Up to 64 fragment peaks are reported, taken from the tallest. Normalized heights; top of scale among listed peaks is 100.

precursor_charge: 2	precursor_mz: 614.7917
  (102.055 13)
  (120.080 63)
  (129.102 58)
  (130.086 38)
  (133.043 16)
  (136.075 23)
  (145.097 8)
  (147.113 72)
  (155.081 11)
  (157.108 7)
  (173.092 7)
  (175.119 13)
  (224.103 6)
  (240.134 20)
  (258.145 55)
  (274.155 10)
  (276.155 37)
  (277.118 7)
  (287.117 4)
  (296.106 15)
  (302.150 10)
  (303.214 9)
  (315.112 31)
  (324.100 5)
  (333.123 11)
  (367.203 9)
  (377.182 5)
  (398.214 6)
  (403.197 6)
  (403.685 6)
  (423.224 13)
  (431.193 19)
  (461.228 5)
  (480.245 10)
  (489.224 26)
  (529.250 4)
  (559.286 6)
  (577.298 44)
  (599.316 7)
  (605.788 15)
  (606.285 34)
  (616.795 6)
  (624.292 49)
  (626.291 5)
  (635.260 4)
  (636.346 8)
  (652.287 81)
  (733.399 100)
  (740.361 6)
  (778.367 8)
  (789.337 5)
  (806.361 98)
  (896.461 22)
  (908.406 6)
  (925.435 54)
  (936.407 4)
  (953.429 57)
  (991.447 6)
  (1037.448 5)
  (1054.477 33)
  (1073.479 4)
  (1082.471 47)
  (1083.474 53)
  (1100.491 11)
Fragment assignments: y1 (147.113), y2 (276.155), y3 (423.224), y4 (480.245), y5 (577.298), y6 (740.361), b4 (489.224), b5 (652.287), b7 (806.361), b7++ (403.685), b8 (953.429), b9 (1082.471), y1-H2O (129.102), y1-NH3 (130.086), y2-H2O (258.145), y5-H2O (559.286), b5-NH3 (635.260), b7-NH3 (789.337), b8-NH3 (936.407), a4 (461.228), a5 (624.292), a7 (778.367), a8 (925.435), a9 (1054.477), parent-H2O++ (605.788), parent-NH3++ (606.285), internal-AT-CO (145.097), internal-PG (155.081), internal-AT (173.092), internal-FE (277.118), internal-C[Carbamidomethyl]Y-CO (296.106), internal-PGF (302.150), internal-ATC[Carbamidomethyl]-H2O (315.112), internal-C[Carbamidomethyl]Y (324.100), internal-ATC[Carbamidomethyl] (333.123), internal-PGFE (431.193), imm. E (102.055), imm. F (120.080), imm. C(cam) (133.043), imm. Y (136.075), b9 M+1 (1083.474)
Candidate peptides:
- RATC[Carbamidomethyl]YPGFEK (confidence 99%)
Precursor mass error: -1.5 ppm; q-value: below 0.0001; Measured neutral mass: 1227.569 Da

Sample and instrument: Source species: Prevotella intermedia ATCC 25611 = DSM 20706. Protease: trypsin. Instrument for these spectra: Orbitrap Fusion Lumos.